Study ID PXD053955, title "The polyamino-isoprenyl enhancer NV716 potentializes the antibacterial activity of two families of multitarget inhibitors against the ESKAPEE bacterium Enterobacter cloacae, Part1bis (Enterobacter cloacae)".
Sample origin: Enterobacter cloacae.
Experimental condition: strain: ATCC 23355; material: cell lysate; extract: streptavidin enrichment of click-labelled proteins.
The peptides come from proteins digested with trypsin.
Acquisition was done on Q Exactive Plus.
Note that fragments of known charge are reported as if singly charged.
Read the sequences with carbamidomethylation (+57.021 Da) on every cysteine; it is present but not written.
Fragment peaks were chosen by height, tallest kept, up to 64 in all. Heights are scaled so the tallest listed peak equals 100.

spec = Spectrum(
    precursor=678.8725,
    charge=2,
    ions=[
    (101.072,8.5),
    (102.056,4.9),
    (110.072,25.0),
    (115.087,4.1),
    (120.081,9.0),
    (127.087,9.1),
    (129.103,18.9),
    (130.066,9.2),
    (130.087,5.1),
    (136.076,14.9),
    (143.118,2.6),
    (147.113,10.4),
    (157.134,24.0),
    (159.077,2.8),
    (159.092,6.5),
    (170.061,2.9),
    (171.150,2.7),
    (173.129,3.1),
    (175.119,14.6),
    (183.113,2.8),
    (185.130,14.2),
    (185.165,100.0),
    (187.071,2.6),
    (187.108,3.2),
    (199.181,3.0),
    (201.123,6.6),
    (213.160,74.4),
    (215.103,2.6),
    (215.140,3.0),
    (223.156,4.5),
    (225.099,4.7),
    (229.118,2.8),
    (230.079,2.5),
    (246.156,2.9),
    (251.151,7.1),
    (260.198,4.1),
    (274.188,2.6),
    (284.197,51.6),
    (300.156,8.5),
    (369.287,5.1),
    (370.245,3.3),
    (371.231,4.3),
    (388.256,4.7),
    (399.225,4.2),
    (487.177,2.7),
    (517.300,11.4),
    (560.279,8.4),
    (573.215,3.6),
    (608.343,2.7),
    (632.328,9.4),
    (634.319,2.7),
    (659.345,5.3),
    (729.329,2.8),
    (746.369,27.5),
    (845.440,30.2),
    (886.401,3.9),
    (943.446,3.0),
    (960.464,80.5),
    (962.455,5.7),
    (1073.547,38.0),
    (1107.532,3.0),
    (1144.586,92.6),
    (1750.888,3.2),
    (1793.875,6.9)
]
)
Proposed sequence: VIALDVNDEQLK (confidence 50%); or VIAIDVNDEQLK (confidence 50%)
These differ only by I and L, which have the same mass.
Explained peaks for the leading candidate: y1 at 147.113; y2 at 260.198; y3 at 388.256; y4 at 517.300; y5 at 632.328; y6 at 746.369; y7 at 845.440; y8 at 960.464; y9 at 1073.547; y10 at 1144.586; b2 at 213.160; b3 at 284.197; y1-H2O at 129.103; y1-NH3 at 130.087; y3-H2O at 370.245; y3-NH3 at 371.231; y8-NH3 at 943.446; a2 at 185.165; int(IA-CO) at 157.134; int(IA) at 185.130; int(DV-CO) at 187.108; int(LD-CO) at 201.123; int(DV) at 215.103; int(LD) at 229.118; int(ND) at 230.079; int(ALD) at 300.156; int(ALDV) at 399.225; int(NDEQ) at 487.177; Imm-Q at 101.072; Imm-E at 102.056